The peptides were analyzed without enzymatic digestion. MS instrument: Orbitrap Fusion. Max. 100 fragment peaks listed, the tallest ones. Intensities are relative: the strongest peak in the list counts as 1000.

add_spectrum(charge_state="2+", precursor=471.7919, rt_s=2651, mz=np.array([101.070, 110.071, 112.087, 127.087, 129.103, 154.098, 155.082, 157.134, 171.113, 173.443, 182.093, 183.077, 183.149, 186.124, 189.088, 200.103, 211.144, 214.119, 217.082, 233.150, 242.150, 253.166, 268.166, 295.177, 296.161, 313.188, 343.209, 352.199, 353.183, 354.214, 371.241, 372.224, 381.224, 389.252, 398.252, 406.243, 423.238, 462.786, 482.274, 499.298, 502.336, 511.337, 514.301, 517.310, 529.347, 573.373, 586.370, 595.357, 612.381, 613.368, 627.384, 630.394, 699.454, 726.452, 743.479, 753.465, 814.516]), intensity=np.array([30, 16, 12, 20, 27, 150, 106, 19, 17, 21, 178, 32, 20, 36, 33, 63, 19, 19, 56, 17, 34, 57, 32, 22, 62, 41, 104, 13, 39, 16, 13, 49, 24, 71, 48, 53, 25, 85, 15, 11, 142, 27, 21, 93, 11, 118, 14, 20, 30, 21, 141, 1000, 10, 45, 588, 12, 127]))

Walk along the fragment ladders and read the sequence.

Charge 2+ and m/z 471.7919 put the neutral mass of the precursor at 941.569 Da.

y ions read from the C-terminal end; the starting point is water plus a proton (19.018):
y2 233.150: +214.132 = a gap (could be L/I + T, in either order)
y3 389.252: +156.102 = R
y4 502.336: +113.084 = L/I
y5 573.373: +71.037 = A
y6 630.394: +57.021 = G
y7 743.479: +113.085 = L/I
y8 814.516: +71.037 = A
Mass difference, last y ion to MH+: 128.06 = Q

b ions in order from the N-terminus, measured from a proton (1.007):
b2 200.103: +199.096 = a gap (could be A + Q, in either order)
b3 313.188: +113.085 = L/I

That gives QALGALR<gap 214.132>; these steps do not settle the rest. Each L may be isoleucine.

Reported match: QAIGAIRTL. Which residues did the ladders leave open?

214.132: TL, 214.132 by calculation
The whole peptide comes to 941.566 Da, against 941.569 measured.

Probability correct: 99%
Fragment matches: 233.15 -> y(2); 389.25 -> y(3); 502.34 -> y(4); 573.37 -> y(5); 630.39 -> y(6); 743.48 -> y(7); 814.52 -> y(8); 200.10 -> b(2); 313.19 -> b(3); 406.24 -> b(8)²⁺; 371.24 -> y(3)-H2O; 372.22 -> y(3)-NH3; 612.38 -> y(6)-H2O; 613.37 -> y(6)-NH3; 726.45 -> y(7)-NH3; 182.09 -> b(2)-H2O; 183.08 -> b(2)-NH3; 295.18 -> b(3)-H2O; 296.16 -> b(3)-NH3; 352.20 -> b(4)-H2O; 353.18 -> b(4)-NH3; 423.24 -> b(5)-H2O; 101.07 -> a(1); 462.79 -> prec-H2O²⁺; 171.11 -> int(IG); 242.15 -> int(AIG); 398.25 -> int(GAIR); 112.09 -> immonium R-NH3